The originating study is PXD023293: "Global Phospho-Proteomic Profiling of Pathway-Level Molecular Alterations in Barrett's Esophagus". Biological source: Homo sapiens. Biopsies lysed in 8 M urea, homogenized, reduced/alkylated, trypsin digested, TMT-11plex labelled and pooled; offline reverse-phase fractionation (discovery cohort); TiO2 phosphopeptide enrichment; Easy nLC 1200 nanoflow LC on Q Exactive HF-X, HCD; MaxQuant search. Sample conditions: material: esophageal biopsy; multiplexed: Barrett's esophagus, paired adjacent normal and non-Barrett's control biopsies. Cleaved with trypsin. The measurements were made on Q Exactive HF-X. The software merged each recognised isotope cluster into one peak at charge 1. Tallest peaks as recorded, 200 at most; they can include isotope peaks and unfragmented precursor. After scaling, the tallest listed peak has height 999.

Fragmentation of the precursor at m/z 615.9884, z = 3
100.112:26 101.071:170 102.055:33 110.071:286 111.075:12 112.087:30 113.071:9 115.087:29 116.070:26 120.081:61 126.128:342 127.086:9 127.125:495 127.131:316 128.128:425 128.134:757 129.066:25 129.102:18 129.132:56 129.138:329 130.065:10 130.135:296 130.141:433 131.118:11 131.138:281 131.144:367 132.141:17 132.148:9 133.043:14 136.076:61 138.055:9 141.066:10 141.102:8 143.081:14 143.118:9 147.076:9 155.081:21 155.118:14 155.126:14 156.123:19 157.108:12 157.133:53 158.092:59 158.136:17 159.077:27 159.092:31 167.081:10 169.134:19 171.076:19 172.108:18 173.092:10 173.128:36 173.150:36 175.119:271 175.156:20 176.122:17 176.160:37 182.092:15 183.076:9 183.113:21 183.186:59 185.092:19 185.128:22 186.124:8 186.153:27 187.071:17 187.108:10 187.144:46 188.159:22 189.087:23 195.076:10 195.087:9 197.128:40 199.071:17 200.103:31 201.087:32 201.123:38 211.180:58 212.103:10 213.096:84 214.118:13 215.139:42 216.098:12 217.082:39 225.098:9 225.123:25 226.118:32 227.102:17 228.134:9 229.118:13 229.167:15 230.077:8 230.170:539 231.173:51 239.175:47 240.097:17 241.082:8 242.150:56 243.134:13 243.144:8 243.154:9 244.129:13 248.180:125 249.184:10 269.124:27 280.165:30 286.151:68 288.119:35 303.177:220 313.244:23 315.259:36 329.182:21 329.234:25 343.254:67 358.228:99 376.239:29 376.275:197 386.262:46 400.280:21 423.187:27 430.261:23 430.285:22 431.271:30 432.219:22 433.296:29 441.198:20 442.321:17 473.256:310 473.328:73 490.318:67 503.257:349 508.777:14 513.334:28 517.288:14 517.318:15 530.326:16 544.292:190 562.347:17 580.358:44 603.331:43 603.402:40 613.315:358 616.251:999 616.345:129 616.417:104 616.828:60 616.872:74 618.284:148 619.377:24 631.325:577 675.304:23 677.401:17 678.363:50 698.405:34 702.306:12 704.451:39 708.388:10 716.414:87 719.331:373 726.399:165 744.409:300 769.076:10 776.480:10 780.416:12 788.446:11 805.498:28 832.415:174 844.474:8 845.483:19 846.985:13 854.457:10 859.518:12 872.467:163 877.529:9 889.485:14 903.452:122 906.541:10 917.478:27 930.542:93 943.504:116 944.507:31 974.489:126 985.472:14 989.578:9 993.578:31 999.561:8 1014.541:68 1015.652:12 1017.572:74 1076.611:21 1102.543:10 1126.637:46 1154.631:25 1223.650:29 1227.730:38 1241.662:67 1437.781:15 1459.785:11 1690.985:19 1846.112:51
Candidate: [+229.1629]-QASNLEATIADAEQR
Estimated confidence: 40%
Close rivals: [+229.1629]-QASNLETAIADAEQR, probability 35%; other, probability 25%
The peaks leave doubt about the order of one residue pair.
Peak annotations under the best match:
  101.071 Q immonium
  102.055 E immonium
  112.087 R-NH3 immonium
  126.128 reporter
  127.125 reporter
  127.131 reporter
  128.128 reporter
  128.134 reporter
  129.132 reporter
  129.138 reporter
  130.135 reporter
  130.141 reporter
  131.138 reporter
  131.144 reporter
  132.141 reporter isotope
  132.148 reporter isotope
  157.108 y1-H2O
  158.092 y1-NH3
  175.119 y1
  176.122 y1 isotope
  230.170 whole tag
  231.173 whole tag isotope
  286.151 y2-NH3
  303.177 y2
  358.228 b1
  432.219 y3
  503.257 y4
  613.315 b4-NH3
  618.284 y5
  726.399 b5-NH3
  844.474 a6
  854.457 b6-H2O
  872.467 b6
  903.452 y8
  943.504 b7
  944.507 b7 isotope
  974.489 y9